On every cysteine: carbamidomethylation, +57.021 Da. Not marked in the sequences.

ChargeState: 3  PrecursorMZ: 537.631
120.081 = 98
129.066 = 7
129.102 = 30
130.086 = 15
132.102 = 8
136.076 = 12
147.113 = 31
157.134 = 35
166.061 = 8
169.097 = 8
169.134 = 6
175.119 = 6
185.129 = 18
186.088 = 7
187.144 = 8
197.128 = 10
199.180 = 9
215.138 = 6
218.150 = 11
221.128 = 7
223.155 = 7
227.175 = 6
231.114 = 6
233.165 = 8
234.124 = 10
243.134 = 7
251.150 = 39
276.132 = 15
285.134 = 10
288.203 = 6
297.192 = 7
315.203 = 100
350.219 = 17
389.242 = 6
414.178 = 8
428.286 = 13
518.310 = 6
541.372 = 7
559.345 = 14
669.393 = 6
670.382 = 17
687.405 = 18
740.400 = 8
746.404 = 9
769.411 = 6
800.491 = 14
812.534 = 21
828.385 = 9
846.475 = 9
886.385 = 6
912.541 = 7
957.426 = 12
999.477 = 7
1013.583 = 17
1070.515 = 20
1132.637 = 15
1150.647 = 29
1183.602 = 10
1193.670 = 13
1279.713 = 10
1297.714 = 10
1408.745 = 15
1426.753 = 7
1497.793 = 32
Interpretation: LAEFHTELELLPAK
Match confidence: firm
Other candidates: none close
Mods: none
Monoisotopic mass: 1609.8716 Da
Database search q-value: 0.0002
From protein: 26S proteasome non-ATPase regulatory subunit 8 (NEMVEDRAFT_v1g190193, A7SIL7)
Protein positions: 123-136
Species: Nematostella vectensis
Measured neutral mass: 1609.871 Da
Order taken from the database: L8-E9
Annotated peaks:
120.081 = 98 F immonium
129.066 = 7 ?
129.102 = 30 y1-H2O
130.086 = 15 y1-NH3
132.102 = 8 ?
136.076 = 12 ?
147.113 = 31 y1
157.134 = 35 a2
166.061 = 8 ?
169.097 = 8 internal PA
169.134 = 6 ?
175.119 = 6 ?
185.129 = 18 b2
186.088 = 7 ?
187.144 = 8 ?
197.128 = 10 ?
199.180 = 9 internal LL-CO
215.138 = 6 internal EL-CO
218.150 = 11 y2
221.128 = 7 ?
223.155 = 7 ?
227.175 = 6 internal LL
231.114 = 6 ?
233.165 = 8 ?
234.124 = 10 ?
243.134 = 7 internal EL
251.150 = 39 ?
276.132 = 15 ?
285.134 = 10 internal FH
288.203 = 6 ?
297.192 = 7 y3-H2O
315.203 = 100 y3
350.219 = 17 ?
389.242 = 6 ?
414.178 = 8 internal EFH
428.286 = 13 y4
518.310 = 6 ?
541.372 = 7 y5
559.345 = 14 ?
669.393 = 6 ?
670.382 = 17 ?
687.405 = 18 ?
740.400 = 8 y13-H2O++
746.404 = 9 ?
769.411 = 6 ?
800.491 = 14 ?
812.534 = 21 ?
828.385 = 9 b7
846.475 = 9 ?
886.385 = 6 ?
912.541 = 7 y8
957.426 = 12 ?
999.477 = 7 ?
1013.583 = 17 y9
1070.515 = 20 b9
1132.637 = 15 y10-H2O
1150.647 = 29 y10
1183.602 = 10 b10
1193.670 = 13 ?
1279.713 = 10 y11-H2O
1297.714 = 10 y11
1408.745 = 15 y12-H2O
1426.753 = 7 y12
1497.793 = 32 y13

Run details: Sample origin: Nematostella vectensis. Proteins were proteolysed with trypsin. Instrument of acquisition: Q Exactive. Fragment peaks have been charge-reduced to 1+ wherever their charge could be determined.